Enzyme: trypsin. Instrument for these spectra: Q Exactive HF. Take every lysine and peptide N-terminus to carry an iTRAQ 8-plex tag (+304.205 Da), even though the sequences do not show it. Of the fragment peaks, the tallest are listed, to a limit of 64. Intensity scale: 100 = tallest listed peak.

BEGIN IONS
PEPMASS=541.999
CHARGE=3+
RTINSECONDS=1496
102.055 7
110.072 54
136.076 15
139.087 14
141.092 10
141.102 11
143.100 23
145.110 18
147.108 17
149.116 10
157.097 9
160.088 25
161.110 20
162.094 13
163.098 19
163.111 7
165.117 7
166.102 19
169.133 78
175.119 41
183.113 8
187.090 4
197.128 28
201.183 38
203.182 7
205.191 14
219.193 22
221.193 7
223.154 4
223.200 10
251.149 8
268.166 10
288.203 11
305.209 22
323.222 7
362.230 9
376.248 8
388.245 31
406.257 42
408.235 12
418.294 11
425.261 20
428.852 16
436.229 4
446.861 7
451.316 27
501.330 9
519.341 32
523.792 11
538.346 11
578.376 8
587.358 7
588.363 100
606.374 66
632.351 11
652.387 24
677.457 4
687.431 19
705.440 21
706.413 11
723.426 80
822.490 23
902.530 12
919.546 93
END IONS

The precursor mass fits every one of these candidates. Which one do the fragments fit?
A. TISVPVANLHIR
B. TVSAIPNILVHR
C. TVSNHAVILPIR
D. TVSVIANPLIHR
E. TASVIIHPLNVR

Answer: A

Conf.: almost certain
Assigned peaks: imm. H 110.072 | internal VP-CO 169.133 | y1 175.119 | internal VP 197.128 | internal LH-CO 223.154 | internal LH 251.149 | internal PVA 268.166 | y2 288.203 | cleaved tag 305.209 | b1 406.257 | y3-NH3 408.235 | y3 425.261 | internal ANLH 436.229 | b2-H2O 501.330 | b2 519.341 | y4 538.346 | a3 578.376 | b3-H2O 588.363 | b3 606.374 | internal PVANLH 632.351 | y5 652.387 | b4-H2O 687.431 | b4 705.440 | y6 723.426 | y7 822.490 | y8-NH3 902.530 | y8 919.546